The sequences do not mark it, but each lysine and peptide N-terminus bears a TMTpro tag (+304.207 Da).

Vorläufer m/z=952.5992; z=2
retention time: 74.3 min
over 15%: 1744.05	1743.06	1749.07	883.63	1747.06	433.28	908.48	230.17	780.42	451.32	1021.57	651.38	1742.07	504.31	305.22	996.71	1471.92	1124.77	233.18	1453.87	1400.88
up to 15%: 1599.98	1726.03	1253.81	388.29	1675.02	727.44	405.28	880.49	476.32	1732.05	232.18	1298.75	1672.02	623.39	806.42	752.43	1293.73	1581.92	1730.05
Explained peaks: whole tag at 305.22, a1 at 405.28, b1 at 433.28, y1 at 451.32, a2 at 476.32, b2 at 504.31, a3 at 623.39, b3 at 651.38, b7++ at 727.44, a4 at 752.43, b4 at 780.42, a5 at 880.49, y2 at 883.63, b5 at 908.48, y3 at 996.71, b6 at 1021.57, y4 at 1124.77, y5 at 1253.81, y6 at 1400.88, b7 at 1453.87, y7 at 1471.92
First choice: QAFEQIKK
Probability correct: 99%
Modified residues: only the fixed ones | Chemical formula: C69[13C]21H149N15[15N]6O22 | Precursor mass error: +6.6 ppm | Bond coverage: 7 of 7 | From protein: Structural maintenance of chromosomes protein 1A (Smc1a, Q9CU62) | Position in protein: 1057-1064 | Neutral mass: 1903.184 Da | Order not shown by the fragments: none

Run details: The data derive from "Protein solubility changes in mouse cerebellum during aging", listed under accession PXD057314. The sample was prepared from Mus musculus. enzyme=trypsin. The measurements used Orbitrap Exploris 480 as the mass spectrometer and HCD for fragmentation.